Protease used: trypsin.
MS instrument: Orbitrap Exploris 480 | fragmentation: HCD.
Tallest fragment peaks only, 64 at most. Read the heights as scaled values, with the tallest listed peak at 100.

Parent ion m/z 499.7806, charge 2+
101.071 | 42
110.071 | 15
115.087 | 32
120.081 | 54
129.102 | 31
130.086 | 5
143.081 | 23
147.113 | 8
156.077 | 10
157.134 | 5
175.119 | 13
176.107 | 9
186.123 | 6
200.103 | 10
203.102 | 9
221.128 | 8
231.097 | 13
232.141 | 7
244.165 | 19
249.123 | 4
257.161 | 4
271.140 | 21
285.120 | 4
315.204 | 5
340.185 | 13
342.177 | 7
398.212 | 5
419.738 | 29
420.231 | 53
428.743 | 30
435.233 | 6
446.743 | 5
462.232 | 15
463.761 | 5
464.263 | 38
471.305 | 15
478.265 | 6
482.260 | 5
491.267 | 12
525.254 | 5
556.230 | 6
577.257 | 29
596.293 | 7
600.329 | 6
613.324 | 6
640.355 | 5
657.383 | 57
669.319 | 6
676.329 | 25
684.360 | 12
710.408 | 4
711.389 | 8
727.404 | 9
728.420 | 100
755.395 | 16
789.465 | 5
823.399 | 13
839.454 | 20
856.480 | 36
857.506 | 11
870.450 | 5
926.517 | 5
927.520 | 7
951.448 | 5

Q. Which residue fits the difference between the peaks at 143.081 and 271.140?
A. The residue matching the gap of 128.059 is glutamine (Q), residue mass 128.059.

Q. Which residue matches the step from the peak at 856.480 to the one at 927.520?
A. Between the peaks lies a gap of 71.040, matching alanine (A), for which the residue mass is 71.037.

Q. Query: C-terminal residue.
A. Lysine [K].

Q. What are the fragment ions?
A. y1 at 147.11; y2 at 244.17; y3 at 315.20; y4 at 471.31; y5 at 657.38; y6 at 728.42; y7 at 856.48; y7^2 at 428.74; y8 at 927.52; y8^2 at 464.26; b2 at 143.08; b3 at 271.14; b4 at 342.18; b6 at 684.36; b7 at 755.40; y1-H2O at 129.10; y1-NH3 at 130.09; y5-NH3 at 640.36; y6-NH3 at 711.39; y7-NH3 at 839.45; y7-NH3^2 at 420.23; a2 at 115.09; a7 at 727.40; p-NH3^2 at 491.27; internal AQ at 200.10; imm(Q) at 101.07

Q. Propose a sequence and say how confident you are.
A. AAQAWRAPK
Certainty: very strong, 99%

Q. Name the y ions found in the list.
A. y1, y2, y3, y4, y5, y6, y7 and y8.

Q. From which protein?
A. Large ribosomal subunit protein bL32 (rpmF, B2UMG0), residues 18 to 26.

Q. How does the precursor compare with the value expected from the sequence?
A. The m/z calculates to 499.7802, so the error is +0.9 ppm.

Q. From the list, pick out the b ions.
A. b2, b3, b4, b6 and b7.